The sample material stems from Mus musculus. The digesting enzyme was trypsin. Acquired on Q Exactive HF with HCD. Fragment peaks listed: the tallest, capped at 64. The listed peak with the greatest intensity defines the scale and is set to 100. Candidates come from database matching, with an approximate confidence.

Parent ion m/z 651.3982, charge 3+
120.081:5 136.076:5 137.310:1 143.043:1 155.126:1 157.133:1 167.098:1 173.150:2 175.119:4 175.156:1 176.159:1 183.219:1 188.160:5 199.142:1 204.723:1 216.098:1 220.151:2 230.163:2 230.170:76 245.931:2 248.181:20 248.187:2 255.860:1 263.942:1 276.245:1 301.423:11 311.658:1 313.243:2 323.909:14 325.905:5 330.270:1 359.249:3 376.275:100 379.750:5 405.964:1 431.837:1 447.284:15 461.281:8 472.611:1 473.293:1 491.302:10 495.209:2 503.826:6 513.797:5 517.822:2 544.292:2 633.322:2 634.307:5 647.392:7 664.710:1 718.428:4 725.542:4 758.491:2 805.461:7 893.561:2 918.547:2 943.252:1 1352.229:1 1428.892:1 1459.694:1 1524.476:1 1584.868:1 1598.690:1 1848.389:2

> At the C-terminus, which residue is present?
Lysine, written K.

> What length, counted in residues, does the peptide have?
The peptide is 12 residues long.

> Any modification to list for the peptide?
Yes, as follows: a TMT 6/10/11-plex tag on the N-terminus, a TMT 6/10/11-plex tag on K1 and a TMT 6/10/11-plex tag on K12.

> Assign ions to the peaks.
m/z 376.275: y(1) +K(+229.16)
m/z 491.302: y(2) +D
m/z 647.392: y(4) +GV
m/z 718.428: y(5) +A
m/z 805.461: y(6) +S
m/z 918.547: y(7) +L
m/z 758.491: b(3) +(+229.16)-K(+229.16)GN
m/z 379.750: b(3) 2+
m/z 461.281: b(4) 2+ +Y
m/z 517.822: b(5) 2+ +I
m/z 359.249: y(1)-NH3
m/z 473.293: y(2)-H2O
m/z 216.098: int. SAG
m/z 136.076: imm Y
m/z 230.170: cleaved tag

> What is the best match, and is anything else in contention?
1. (+229.16)-K(+229.16)GNYILSAGVDK(+229.16) [almost certain, 99%]